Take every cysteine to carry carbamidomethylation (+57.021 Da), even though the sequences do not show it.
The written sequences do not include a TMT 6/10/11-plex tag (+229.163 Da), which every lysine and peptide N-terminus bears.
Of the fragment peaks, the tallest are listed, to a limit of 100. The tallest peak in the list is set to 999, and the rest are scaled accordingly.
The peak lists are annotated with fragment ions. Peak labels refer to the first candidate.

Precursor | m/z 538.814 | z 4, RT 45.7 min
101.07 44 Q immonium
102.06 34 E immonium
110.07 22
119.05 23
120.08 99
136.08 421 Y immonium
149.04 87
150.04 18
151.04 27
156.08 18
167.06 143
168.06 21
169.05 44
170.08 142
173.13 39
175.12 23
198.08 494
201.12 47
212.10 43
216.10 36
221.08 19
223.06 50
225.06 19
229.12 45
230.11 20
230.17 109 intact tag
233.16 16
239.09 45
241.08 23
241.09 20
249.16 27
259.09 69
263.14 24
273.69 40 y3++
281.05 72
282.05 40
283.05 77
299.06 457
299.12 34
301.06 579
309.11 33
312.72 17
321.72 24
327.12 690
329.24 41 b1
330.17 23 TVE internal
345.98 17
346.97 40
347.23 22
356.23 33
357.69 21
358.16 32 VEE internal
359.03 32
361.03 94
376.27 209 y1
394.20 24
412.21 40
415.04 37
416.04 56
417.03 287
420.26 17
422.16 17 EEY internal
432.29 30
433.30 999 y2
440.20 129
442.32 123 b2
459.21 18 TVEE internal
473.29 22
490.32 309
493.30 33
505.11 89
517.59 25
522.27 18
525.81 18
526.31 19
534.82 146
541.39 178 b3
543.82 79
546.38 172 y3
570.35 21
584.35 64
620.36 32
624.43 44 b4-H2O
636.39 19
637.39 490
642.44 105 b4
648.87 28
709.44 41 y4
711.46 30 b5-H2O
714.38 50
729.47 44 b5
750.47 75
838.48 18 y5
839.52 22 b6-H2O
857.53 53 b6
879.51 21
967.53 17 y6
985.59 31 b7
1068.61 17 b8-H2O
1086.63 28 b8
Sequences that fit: {"VIVTSQQTVEEYIGK": "99%"}
Modifications: only the fixed ones
Calculated mass: 2151.2193 Da
Explained intensity: 32%
Measured neutral mass: 2151.227 Da
Order not shown by the fragments: none

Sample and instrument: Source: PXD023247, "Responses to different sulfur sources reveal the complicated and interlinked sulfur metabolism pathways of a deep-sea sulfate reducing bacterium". This sample is of Oceanidesulfovibrio marinus origin. Sample details: run type: fraction series; strain: CS1; material: cells. Proteins were subjected to digestion with trypsin. For these measurements the instrument was Q Exactive Plus and fragmentation was done by HCD.